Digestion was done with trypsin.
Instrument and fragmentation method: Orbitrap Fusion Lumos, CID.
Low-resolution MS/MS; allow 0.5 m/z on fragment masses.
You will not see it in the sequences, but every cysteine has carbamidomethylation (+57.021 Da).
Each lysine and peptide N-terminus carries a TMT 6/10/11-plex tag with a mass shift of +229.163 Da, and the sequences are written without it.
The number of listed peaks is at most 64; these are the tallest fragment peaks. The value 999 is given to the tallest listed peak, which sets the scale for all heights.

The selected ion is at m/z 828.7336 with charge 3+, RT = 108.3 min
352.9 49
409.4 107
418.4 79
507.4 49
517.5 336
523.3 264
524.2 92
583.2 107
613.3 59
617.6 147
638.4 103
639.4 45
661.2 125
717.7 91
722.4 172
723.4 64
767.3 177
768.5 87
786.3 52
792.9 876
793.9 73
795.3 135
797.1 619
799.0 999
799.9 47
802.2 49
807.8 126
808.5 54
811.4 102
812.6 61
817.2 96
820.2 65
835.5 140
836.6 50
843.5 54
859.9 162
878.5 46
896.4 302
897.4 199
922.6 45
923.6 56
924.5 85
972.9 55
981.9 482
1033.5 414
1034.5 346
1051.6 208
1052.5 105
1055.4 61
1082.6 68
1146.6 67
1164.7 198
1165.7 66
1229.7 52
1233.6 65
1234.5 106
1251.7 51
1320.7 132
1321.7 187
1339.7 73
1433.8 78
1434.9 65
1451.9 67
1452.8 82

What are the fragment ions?
mz,ion
523.3,y4
638.4,y5
767.3,y6
896.4,y7
1033.5,y8
517.5,y8²⁺
1233.6,y10
1320.7,y11
1433.8,y12
507.4,b2
722.4,b4
835.5,b5
922.6,b6
1051.6,b7
1164.7,b8
1251.7,b9
1451.9,b11
795.3,b12²⁺
859.9,b13²⁺
981.9,b15²⁺
878.5,y7-H2O
923.6,y16-H2O²⁺
1321.7,b10-NH3
617.6,y10²⁺ or b9-H2O²⁺
661.2,y11²⁺ or b10-H2O²⁺
717.7,y12²⁺ or b11-H2O²⁺
524.2,y4 M+1
639.4,y5 M+1
723.4,b4 M+1
768.5,y6 M+1
836.6,b5 M+1
897.4,y7 M+1
1034.5,y8 M+1
1052.5,b7 M+1
1165.7,b8 M+1
1434.9,y12 M+1

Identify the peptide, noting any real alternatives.
YNNTISELSSLHEEDSNFR - confident, 99%

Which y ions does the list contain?
y4, y5, y6, y7, y8, y10, y11 and y12.

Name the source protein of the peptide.
Immunoglobulin-like domain-containing receptor 2 (ILDR2, Q71H61), residues 332 to 350.

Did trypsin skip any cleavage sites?
No missed cleavages.

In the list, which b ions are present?
b2, b4, b5, b6, b7, b8, b9, b11, b12, b13 and b15.